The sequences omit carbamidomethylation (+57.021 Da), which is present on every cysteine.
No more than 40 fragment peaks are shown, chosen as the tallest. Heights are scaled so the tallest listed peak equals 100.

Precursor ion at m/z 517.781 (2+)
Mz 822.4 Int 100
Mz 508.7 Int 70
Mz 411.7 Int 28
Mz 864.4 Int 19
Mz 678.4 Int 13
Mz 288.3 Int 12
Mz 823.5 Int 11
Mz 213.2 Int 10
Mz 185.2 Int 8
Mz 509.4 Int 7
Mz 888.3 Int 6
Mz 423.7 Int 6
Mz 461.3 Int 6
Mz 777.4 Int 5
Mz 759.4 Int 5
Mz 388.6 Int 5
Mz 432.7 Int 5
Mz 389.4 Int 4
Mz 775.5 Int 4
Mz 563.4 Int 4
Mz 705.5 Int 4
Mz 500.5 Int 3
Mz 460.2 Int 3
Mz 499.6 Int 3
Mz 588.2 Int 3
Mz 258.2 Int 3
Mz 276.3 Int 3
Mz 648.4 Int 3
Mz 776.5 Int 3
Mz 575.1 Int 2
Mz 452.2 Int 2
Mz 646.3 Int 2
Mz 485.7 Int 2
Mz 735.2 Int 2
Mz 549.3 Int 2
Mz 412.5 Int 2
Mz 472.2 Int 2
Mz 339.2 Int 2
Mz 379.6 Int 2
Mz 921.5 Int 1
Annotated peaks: 276.3 y2 +EK | 460.2 y4 +AI | 588.2 y5 +Q | 822.4 y7 +SM(ox) | 411.7 y7 2+ | 461.3 y8 2+ +V | 213.2 b2 +LV | 646.3 b6 | 759.4 b7 +I | 888.3 b8 +E | 258.2 y2-H2O | 185.2 a2 | 508.7 prec-H2O 2+ | 823.5 y7 M+1
Peptide call: LVSM(ox)QAIEK
Confidence: very high, 99%
Chemical formula: C44H79N11O15S
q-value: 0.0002

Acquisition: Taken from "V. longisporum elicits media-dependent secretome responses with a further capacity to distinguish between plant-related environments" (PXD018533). The material is from Verticillium longisporum. Conditions of this sample: strain: Vl43; material: culture supernatant (exoproteome); medium: simulated xylem medium; time: 4 days in test medium after 4 days pre-culture. Digested with trypsin. These are CID spectra acquired on LTQ Orbitrap Velos. Low-resolution MS/MS; allow 0.5 m/z on fragment masses.